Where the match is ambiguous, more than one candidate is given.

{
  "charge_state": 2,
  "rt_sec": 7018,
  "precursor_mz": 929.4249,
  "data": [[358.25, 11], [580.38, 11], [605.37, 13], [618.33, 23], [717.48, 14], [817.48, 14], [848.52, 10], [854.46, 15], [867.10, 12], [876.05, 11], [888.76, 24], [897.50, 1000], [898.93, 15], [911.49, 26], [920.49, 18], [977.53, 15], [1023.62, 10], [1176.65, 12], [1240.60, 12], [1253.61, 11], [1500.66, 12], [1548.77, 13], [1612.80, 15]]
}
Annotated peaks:
- 605.37: y5
- 618.33: b3 +[TMT6plex]-QME
- 848.52: b5 +VM
- 977.53: b6 +E
- 1253.61: b8 +M[Oxidation]E
- 1612.80: b11 +VME
Putative IDs:
1) [TMT6plex]-QMEVMEM[Oxidation]EVMEAR, fairly high, 85%
2) other, very low, 15%
Modified residues: a TMT 6/10/11-plex tag on the N-terminus and oxidation on M7; Elemental formula: C72[13C]4H129N18[15N]O26S4; Theoretical neutral mass: 1856.8344 Da; Precursor error: +0.5 ppm; Share of listed intensity explained: 7%; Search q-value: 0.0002; From protein: Unconventional myosin-XVIIIa (MYO18A, Q92614); Residues: 1339-1351; Taxon: Homo sapiens; Stretches of unproven order: Q1-E3, V4-M5, M7-E8, V9-E11, A12-R13

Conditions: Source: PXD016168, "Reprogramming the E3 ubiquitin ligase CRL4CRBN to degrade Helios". The analysed material came from Homo sapiens. Experimental condition: run type: fraction series; strain: Jurkat; material: cells; health: T-cell acute lymphoblastic leukemia cell line; time: 4 hours; tmt channels: vehicle (DMSO) x3, ALV1 1 µM, ALV2 1 µM; fraction: 22. The protease here was trypsin. Mass spectrometer Orbitrap Fusion Lumos, fragmentation CID. Expect fragment mass errors of up to 0.5 m/z.